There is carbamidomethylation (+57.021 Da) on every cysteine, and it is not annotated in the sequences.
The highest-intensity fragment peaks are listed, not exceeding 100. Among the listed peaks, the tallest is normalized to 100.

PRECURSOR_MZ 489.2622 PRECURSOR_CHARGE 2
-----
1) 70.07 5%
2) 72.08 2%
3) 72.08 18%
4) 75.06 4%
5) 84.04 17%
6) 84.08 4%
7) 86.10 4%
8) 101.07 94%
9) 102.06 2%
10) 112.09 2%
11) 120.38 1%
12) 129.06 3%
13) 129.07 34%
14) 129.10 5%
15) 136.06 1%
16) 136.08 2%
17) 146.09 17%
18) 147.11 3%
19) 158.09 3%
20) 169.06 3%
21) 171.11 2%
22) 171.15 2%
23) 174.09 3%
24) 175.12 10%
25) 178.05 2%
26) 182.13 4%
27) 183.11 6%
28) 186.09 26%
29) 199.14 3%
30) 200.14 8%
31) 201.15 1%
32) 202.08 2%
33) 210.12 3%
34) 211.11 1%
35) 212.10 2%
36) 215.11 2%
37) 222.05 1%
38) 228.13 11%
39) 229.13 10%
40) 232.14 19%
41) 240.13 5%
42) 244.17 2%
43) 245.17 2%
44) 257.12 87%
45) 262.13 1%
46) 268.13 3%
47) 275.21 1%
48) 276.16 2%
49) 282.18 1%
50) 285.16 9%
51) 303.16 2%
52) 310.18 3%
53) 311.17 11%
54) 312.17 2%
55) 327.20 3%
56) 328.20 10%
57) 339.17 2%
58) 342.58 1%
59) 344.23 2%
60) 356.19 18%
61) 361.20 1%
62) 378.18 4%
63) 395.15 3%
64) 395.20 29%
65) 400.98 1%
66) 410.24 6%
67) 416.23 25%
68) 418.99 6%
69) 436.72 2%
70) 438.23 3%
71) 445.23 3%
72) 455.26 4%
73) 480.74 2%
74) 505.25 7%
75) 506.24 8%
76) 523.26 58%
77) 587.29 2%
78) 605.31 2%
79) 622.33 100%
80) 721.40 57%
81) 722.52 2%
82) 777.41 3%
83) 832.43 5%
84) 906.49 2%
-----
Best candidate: AGQVVQYGR (prob. 0.99)
Modified residues: none
Chemical formula: C42H68N14O13
Calculated mass: 976.5090 Da
Precursor error: +0.8 ppm
Explained intensity: 80%
Bond coverage: 8 of 8
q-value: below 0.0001
Stretches of unproven order: none
Peak identities: y5 (622.33), a2 (101.07), b3 (257.12), y4 (523.26), y6 (721.40), b2 (129.07), y3 (395.20), GQ internal (186.09), y2 (232.14), imm. V (72.08), b4 (356.19), imm. Q-NH3 (84.04), QV internal (228.13), a3 (229.13), y1 (175.12), a4 (328.20), GQV internal (285.16), y4-NH3 (506.24), QV-CO internal (200.14), y4-H2O (505.25), y7-NH3 (832.43), b5 (455.26), y3-NH3 (378.18), QVV internal (327.20), VV internal (199.14), y1-NH3 (158.09), y8-NH3++ (445.23), b5-NH3 (438.23), y5-NH3 (605.31), y2-NH3 (215.11), b4-NH3 (339.17), imm. Y (136.08), y8 (906.49), imm. R-NH3 (112.09), y5-NH3++ (303.16), VV-CO internal (171.15), y6++ (361.20), y4++ (262.13)

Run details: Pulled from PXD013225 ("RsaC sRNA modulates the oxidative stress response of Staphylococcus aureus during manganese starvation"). The sample was taken from Staphylococcus aureus. The sample: material: cytoplasmic proteins; method: label-free nanoLC-MS/MS. Digest: trypsin.